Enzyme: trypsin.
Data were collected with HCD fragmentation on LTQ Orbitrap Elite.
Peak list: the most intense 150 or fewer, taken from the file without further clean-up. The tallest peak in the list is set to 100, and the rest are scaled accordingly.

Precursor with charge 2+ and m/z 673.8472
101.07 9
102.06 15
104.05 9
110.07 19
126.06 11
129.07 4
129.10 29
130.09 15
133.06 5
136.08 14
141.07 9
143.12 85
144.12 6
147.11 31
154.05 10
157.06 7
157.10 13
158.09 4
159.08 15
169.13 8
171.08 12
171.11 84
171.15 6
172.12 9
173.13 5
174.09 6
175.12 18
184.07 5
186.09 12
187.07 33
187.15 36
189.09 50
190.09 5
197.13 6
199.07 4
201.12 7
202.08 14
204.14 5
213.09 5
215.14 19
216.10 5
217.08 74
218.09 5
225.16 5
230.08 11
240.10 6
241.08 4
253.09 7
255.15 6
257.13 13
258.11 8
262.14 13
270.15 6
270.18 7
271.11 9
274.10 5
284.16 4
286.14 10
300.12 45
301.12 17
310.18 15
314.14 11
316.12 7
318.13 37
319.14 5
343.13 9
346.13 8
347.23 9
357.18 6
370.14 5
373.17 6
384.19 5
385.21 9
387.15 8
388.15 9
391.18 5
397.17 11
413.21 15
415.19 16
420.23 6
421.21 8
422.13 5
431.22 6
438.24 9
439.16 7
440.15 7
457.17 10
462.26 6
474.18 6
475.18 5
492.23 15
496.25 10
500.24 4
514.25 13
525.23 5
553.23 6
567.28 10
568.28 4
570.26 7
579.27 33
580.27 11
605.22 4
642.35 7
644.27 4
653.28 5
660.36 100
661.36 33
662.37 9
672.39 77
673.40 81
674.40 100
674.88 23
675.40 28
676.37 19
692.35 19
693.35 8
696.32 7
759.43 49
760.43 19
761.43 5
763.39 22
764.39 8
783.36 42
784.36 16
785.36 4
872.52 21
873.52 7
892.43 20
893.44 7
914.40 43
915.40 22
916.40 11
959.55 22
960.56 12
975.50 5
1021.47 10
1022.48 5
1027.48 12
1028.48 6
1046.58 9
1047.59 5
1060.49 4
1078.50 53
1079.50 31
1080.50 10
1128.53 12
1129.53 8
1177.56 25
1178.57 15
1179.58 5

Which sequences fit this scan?
ADNSSIVPTDTVK
How sure: almost certain

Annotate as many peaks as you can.
  129.10 y1-H2O
  130.09 y1-NH3
  147.11 y1
  159.08 a2
  187.07 b2
  301.12 b3
  314.14 int. PTD
  347.23 y3
  370.14 b4-H2O
  388.15 b4
  413.21 int. VPTD
  415.19 int. PTDT
  457.17 b5-H2O
  462.26 y4
  514.25 int. PTDTV
  570.26 b6-H2O
  642.35 y6-H2O
  660.36 y6
  661.36 y6 iso1
  662.37 y6 iso2
  759.43 y7
  760.43 y7 iso1
  761.43 y7 iso2
  872.52 y8
  873.52 y8 iso1
  959.55 y9
  960.56 y9 iso1
  1046.58 y10
  1047.59 y10 iso1
Likely interfering peptide: SETLMSEEQYK [z=2] - b2 217.08, y2 310.18, b3 318.13, b4 431.22, y3 438.24, y4 567.28, y5 696.32, y6 783.36, y7 914.40, y8 1027.48, y9 1128.53